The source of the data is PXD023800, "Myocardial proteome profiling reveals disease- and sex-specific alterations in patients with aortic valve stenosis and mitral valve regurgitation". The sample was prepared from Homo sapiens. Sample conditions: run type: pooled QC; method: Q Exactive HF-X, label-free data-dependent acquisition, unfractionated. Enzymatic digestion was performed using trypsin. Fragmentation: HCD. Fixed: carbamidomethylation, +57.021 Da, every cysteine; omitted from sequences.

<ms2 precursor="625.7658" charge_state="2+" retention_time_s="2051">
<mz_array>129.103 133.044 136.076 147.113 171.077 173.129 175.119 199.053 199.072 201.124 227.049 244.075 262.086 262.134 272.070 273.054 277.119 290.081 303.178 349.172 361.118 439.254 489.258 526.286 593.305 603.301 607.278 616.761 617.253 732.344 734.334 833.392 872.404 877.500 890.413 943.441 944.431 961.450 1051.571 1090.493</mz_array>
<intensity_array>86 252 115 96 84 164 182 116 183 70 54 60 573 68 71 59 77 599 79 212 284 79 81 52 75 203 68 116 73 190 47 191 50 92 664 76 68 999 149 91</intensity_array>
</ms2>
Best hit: CEAGTENWQR
Assignment confidence: 99%
Runners-up: none in contention
Theoretical neutral mass: 1249.5146 Da; Intensity explained: 71%; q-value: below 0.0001; Protein match: Myomesin-1 (MYOM1, P52179); Residues whose order the peaks leave open: none
Marked peaks: 961.450 = y8, 890.413 = y7, 290.081 = b2, 262.086 = a2, 361.118 = b3, 133.044 = a1, 603.301 = y4, 833.392 = y6, 732.344 = y5, 175.119 = y1, 616.761 = p-H2O++, 1090.493 = y9, 489.258 = y3, 303.178 = y2, 943.441 = y8-H2O, 617.253 = p-NH3++, 272.070 = b2-H2O, 944.431 = y8-NH3, 872.404 = y7-H2O